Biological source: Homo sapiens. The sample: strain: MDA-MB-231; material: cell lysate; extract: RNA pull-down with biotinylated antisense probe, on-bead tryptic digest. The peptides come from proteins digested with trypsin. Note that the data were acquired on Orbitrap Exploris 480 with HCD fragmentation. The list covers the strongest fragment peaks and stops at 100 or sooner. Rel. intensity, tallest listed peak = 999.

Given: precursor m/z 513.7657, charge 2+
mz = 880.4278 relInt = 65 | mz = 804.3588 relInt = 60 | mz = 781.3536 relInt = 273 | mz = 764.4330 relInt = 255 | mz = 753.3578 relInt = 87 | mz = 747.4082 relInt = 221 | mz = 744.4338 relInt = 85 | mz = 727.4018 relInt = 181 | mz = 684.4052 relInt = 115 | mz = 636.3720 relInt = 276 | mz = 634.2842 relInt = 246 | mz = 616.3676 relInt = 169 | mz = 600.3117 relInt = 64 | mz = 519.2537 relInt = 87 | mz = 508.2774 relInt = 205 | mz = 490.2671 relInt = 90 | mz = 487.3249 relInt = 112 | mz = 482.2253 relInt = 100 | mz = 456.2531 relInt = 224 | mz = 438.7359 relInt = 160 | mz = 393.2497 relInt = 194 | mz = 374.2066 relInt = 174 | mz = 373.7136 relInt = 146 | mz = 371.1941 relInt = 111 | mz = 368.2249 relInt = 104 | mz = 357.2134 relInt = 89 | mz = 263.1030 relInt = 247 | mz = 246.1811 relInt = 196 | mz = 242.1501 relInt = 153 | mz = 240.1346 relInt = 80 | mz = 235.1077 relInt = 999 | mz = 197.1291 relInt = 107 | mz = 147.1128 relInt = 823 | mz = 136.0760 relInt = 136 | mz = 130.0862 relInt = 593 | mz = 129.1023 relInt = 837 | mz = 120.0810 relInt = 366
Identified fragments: 120.08 [imm. F]; 129.10 [y1-H2O]; 130.09 [y1-NH3]; 147.11 [y1]; 235.11 [a2]; 246.18 [y2]; 263.10 [b2]; 373.71 [y6-H2O²⁺]; 374.21 [y6-NH3²⁺]; 393.25 [y3]; 456.25 [y7²⁺]; 490.27 [y4-H2O]; 508.28 [y4]; 519.25 [b4]; 634.28 [b5]; 636.37 [y5]; 747.41 [y6-NH3]; 753.36 [a6]; 764.43 [y6]; 781.35 [b6]; 880.43 [b7]
Peptide candidates:
  DFQKDFVK (confident)
Monoisotopic mass: 1025.5182 Da; Error: -1.3 ppm; Cleavages seen: 7 of 7; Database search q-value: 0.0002; Protein match: General transcription factor II-I (GTF2I, P78347); Position in protein: 71-78; Organism: Homo sapiens; Measured neutral mass: 1025.517 Da; Order taken from the database: none